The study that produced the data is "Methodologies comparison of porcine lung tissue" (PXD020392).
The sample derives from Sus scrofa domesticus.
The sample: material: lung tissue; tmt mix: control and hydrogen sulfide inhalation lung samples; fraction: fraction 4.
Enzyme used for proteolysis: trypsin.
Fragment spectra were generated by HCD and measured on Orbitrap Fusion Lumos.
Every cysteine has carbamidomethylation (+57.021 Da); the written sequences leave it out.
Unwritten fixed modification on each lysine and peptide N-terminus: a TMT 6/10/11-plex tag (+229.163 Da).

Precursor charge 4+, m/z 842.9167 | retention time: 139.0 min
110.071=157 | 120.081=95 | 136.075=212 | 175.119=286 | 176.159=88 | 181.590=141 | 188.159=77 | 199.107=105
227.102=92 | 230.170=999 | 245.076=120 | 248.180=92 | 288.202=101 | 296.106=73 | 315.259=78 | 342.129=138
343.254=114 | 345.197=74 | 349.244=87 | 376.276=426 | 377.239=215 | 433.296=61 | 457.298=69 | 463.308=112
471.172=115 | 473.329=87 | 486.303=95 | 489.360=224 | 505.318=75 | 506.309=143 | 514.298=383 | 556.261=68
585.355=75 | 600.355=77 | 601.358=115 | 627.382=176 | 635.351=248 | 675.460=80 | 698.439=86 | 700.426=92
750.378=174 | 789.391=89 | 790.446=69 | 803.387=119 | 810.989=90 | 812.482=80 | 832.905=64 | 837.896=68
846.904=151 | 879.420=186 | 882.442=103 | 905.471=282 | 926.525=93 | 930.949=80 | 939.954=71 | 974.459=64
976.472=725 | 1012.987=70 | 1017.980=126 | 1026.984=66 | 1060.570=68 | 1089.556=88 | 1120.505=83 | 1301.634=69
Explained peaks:
- 175.119: y1
- 506.309: y4
- 635.351: y5
- 750.378: y6
- 879.420: y7
- 976.472: y8
- 1089.556: y9
- 789.391: y14 2+
- 882.442: y16 2+
- 377.239: b1
- 514.298: b2
- 627.382: b3
- 790.446: b4
- 905.471: b5
- 803.387: b11 2+
- 846.904: b12 2+
- 939.954: b14 2+
- 1026.984: b16 2+
- 837.896: b12-H2O 2+
- 930.949: b14-H2O 2+
- 974.459: b15-H2O 2+
- 1017.980: b16-H2O 2+
- 1301.634: b21-NH3 2+
- 349.244: a1
- 486.303: a2
- 199.107: int. PE-CO
- 227.102: int. PE
- 245.076: int. ED
- 342.129: int. PED
- 471.172: int. PEDE
- 110.071: H immonium
- 120.081: F immonium
- 136.075: Y immonium
- 230.170: tag ion
Plausible peptides:
1. FHIYN[Deamidated]GTRPCESVSSSVQLPEDELFAR - 98%
Chemical formula: C145[13C]4H227N38[15N]O48S; Precursor mass error: +0.9 ppm; Precursor neutral mass: 3367.638 Da; Order not fixed by the main ion series: G6-E11, V17-Q18, L24-A26